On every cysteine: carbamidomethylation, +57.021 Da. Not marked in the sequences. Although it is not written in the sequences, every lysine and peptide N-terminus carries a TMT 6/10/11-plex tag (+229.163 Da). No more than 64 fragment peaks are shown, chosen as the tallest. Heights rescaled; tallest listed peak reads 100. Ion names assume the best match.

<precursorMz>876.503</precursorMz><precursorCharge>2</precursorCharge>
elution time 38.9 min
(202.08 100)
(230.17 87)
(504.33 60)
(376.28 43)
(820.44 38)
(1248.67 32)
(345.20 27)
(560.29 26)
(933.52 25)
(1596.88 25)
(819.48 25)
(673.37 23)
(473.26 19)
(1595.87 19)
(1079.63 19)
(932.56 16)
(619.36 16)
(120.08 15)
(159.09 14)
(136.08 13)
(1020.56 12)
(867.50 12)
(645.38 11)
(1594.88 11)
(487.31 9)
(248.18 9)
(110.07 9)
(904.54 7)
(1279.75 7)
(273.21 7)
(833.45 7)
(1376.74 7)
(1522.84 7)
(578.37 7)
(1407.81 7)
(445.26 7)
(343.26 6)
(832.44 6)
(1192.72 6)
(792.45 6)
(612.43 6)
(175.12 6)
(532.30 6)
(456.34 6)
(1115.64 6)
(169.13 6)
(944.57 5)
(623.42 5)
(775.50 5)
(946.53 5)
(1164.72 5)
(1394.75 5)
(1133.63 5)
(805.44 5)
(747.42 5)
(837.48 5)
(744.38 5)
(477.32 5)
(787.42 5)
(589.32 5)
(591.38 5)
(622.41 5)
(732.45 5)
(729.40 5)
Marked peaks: 120.08 = imm. F, 230.17 = intact tag, 345.20 = b1, 376.28 = y1, 445.26 = a2, 473.26 = b2, 487.31 = y2-NH3, 504.33 = y2, 532.30 = a3, 560.29 = b3, 619.36 = y3, 645.38 = a4, 673.37 = b4, 732.45 = y4, 792.45 = a5, 819.48 = y5, 820.44 = b5, 867.50 = precursor-H2O²⁺, 932.56 = y6, 933.52 = b6, 1020.56 = b7, 1079.63 = y7, 1115.64 = b8-H2O, 1133.63 = b8, 1192.72 = y8, 1248.67 = b9, 1279.75 = y9, 1376.74 = b10, 1407.81 = y10
Peptide call: DQSLFLSLDQK
Assignment confidence: very high
Mods: only the fixed ones
Matched intensity: 62%
Cleavages seen: 10 of 10
Residues the ladder does not order: none

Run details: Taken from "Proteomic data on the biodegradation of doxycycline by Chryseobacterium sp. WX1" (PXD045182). The sample is from Chryseobacterium sp. P567. Recorded for this sample: strain: WX1; material: cells; time: 24 h; medium: doxycycline degradation medium. Peptides were produced with trypsin as the protease. MS2 spectra: HCD, acquired on Orbitrap Exploris 480.